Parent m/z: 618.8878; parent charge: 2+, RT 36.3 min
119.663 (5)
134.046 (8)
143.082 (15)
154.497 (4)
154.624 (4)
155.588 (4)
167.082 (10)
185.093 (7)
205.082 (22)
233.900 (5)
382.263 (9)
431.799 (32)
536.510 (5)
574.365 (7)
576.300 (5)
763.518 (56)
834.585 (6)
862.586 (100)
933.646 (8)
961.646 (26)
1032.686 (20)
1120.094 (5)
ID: LLRPALVVVAAD
Estimated confidence: probable
Elemental formula: C57H101N15O15 | Theoretical neutral mass: 1235.7602 Da | Error: +0.7 ppm | Cleavages seen: 5 of 11 | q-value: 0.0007 | Precursor neutral mass: 1235.761 Da
Fragment annotation: 134.046 y(1), 143.082 internal AA, 205.082 y(2), 382.263 b(7)²⁺, 431.799 b(8)²⁺, 763.518 b(7), 862.586 b(8), 961.646 b(9), 1032.686 b(10)

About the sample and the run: The peptides come from proteins digested with trypsin. Mass spectrometer: Q Exactive. Fragmentation method: HCD.